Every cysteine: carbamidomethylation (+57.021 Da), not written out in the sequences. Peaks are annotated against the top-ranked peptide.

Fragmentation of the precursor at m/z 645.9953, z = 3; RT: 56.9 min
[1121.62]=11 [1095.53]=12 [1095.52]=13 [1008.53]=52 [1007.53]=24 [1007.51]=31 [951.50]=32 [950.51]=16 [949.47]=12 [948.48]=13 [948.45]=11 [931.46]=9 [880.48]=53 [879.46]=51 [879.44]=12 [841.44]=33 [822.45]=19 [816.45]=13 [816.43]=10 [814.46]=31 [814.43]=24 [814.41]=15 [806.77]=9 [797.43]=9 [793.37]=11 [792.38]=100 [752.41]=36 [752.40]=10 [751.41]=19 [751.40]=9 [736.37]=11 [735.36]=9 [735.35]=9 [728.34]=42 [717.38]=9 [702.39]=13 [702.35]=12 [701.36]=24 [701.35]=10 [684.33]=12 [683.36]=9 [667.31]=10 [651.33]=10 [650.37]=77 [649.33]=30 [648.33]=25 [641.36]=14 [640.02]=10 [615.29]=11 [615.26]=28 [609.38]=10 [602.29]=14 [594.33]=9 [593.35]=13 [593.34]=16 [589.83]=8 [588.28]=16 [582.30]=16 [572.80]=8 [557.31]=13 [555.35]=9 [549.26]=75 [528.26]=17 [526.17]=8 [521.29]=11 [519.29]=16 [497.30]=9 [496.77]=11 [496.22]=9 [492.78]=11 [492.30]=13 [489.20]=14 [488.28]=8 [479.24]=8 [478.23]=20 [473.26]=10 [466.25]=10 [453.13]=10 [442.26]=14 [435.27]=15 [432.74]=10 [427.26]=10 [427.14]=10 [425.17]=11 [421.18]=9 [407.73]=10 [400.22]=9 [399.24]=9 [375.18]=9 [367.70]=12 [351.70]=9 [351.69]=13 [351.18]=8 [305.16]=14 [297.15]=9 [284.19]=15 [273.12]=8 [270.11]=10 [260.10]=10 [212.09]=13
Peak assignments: y4 478.23, y5 549.26, b6 615.26, y6 648.33, y14-NH3++ 702.39, b7 728.34, y7 735.36, y8 792.38, b8 841.44, y10 948.48, y11 1095.53
Possible sequences:
* AEDAEVLIFGVGSVASESR 0.99
Molecular formula: C83H134N22O31; Bonds covered: 9 of 18

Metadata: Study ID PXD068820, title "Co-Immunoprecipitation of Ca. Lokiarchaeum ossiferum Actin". Sample source (organism): Candidatus Lokiarchaeum ossiferum. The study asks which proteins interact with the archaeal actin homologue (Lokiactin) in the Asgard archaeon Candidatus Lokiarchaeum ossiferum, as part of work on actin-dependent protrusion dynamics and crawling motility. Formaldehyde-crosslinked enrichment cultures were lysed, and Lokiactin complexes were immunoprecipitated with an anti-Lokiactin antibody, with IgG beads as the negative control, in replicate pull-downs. Experimental condition: material: formaldehyde-crosslinked cell lysate; treatment: IgG beads (control); extract: immunoprecipitation, on-bead digest. Digested with trypsin. Acquired on timsTOF HT.